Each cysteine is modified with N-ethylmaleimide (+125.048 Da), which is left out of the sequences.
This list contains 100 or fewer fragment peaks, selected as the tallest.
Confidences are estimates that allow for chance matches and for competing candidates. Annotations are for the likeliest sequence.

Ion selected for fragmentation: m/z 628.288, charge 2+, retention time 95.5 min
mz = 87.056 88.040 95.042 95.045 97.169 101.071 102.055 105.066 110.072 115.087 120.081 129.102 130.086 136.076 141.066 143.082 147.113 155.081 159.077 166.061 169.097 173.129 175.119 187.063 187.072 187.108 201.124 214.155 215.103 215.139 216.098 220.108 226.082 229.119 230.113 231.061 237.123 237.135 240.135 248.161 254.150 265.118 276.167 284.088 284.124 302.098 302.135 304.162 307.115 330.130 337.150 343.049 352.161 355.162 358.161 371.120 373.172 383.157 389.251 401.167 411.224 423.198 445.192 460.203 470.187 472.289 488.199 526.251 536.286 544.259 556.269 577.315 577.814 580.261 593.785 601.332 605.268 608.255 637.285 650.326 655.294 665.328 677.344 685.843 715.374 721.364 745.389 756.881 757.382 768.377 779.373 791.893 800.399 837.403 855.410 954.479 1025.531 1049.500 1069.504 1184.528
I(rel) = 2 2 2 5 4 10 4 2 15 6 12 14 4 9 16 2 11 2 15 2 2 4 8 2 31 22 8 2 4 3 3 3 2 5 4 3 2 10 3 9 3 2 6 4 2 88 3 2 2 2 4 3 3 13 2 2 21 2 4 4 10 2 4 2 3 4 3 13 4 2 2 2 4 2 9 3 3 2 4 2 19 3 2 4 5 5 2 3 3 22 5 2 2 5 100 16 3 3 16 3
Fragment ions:
| m/z | ion |
|---|---|
| 88.040 | imm(D) |
| 102.055 | imm(E) |
| 129.102 | y1-H2O |
| 130.086 | y1-NH3 |
| 136.076 | imm(Y) |
| 147.113 | y1 |
| 159.077 | a2 |
| 169.097 | internal VS-H2O |
| 173.129 | internal SL-CO |
| 187.072 | b2 |
| 187.108 | internal VS |
| 201.124 | internal SL |
| 215.103 | internal DV |
| 231.061 | internal DD |
| 237.123 | internal YT-CO |
| 248.161 | y2 |
| 265.118 | internal YT |
| 284.088 | b3-H2O |
| 284.124 | internal DVS-H2O |
| 302.098 | b3 |
| 302.135 | internal DVS |
| 330.130 | internal DDV |
| 358.161 | internal LED |
| 373.172 | a4 |
| 383.157 | b4-H2O |
| 401.167 | b4 |
| 411.224 | y3 |
| 445.192 | internal SLED |
| 460.203 | a5 |
| 470.187 | b5-H2O |
| 488.199 | b5 |
| 526.251 | y4 |
| 637.285 | y5-H2O |
| 655.294 | y5 |
| 768.377 | y6 |
| 837.403 | y7-H2O |
| 855.410 | y7 |
| 954.479 | y8 |
| 1069.504 | y9 |
| 1184.528 | y10 |
Top candidate: ADDVSLEDYTK [secure, 99%]
Modified residues: none; Matched intensity: 67%; Cleavages seen: 10 of 10; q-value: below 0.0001; From protein: Ciz1 zinc finger protein, isoform A (Ciz1, Q9VT61); Taxon: Drosophila melanogaster; Order not shown by the fragments: none
Another precursor seems to contribute: VHDANQSSPLHLAAASQNEM[+15.9949]ITR/4 at m/z 627.31, with y1 175.119, b2 237.135, y2 276.167, b3 352.161, y3 389.251, b4 423.198, y4 536.286, y5 665.328, y6 779.373, b10 1049.500

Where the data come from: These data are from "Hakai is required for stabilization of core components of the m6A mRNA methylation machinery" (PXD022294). Sample organism: Drosophila melanogaster. Conditions of this sample: strain: S2R+; material: cells; genotype: control knockdown (lacZ dsRNA). Digestion enzyme: trypsin. Measured on Q Exactive Plus (HCD).